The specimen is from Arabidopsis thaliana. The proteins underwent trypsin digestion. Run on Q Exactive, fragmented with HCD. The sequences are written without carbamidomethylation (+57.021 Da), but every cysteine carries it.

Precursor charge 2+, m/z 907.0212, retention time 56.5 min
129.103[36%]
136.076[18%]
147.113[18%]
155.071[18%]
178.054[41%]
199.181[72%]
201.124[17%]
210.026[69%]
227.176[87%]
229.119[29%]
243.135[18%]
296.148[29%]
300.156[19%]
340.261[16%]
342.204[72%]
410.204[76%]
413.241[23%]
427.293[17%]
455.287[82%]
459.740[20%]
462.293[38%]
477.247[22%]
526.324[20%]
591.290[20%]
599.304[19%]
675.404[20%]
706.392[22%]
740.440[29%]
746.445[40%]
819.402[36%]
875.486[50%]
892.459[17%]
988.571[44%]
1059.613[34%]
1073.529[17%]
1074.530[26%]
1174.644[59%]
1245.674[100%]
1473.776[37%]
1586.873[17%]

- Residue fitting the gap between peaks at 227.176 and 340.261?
  The gap equals 113.085 and corresponds to leucine or isoleucine (L/I), which has a residue mass of 113.084.

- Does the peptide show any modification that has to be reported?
  No, none.

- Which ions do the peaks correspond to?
  y1 147.113
y4 462.293
y6 675.404
y7 746.445
y8 875.486
y9 988.571
y10 1059.613
y11 1174.644
y12 1245.674
y14 1473.776
y15 1586.873
b2 227.176
b3 340.261
b4 455.287
y1-18 129.103
a2 199.181
a4 427.293
VT internal 201.124
LD internal 229.119
LE internal 243.135
DIA internal 300.156
LLD internal 342.204
LDIA internal 413.241

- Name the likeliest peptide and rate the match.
  ILLDIADALEANVTTIK
P(correct): 99%

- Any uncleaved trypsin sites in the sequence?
  No.

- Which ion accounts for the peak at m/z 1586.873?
  At m/z 1586.873: y15, corresponding to the last 15 residues (LDIADALEANVTTIK), charge 1+.